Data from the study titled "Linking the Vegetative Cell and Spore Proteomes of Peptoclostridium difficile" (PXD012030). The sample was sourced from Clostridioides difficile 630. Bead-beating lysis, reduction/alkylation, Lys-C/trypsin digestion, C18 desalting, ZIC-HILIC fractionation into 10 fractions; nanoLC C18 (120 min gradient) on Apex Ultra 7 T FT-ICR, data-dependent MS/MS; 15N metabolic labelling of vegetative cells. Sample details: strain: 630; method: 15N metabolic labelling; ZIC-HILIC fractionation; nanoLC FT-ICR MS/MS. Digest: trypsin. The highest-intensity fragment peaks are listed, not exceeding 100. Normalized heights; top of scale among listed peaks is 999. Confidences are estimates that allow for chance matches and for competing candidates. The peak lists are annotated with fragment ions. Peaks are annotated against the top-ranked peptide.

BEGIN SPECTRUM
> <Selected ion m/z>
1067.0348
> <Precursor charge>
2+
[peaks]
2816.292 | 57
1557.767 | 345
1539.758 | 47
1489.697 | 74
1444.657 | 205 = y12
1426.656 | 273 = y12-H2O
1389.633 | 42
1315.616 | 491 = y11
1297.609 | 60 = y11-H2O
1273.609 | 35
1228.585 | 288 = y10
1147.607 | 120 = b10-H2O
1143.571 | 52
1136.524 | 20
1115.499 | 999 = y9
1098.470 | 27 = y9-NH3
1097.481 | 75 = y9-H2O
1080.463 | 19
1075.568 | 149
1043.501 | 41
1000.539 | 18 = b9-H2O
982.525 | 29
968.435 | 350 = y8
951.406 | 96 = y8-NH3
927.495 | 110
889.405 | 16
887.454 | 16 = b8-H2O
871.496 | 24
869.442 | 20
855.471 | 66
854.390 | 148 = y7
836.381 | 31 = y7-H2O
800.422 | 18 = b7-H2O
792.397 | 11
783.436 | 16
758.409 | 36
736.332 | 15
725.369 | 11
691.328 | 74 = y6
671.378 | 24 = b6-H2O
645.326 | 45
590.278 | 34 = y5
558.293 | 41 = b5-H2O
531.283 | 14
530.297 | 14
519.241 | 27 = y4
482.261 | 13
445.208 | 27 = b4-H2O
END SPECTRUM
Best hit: EGLYIIESLFNYTADQEK - highly likely
Precursor mass error: +11.1 ppm
Share of listed intensity explained: 72%
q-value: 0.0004
Protein: Rubrerythrin (rbr1, Q183T4)
Protein positions: 36-53
Protein's organism: Clostridioides difficile
Residues the ladder does not order: E1-I6, D15-K18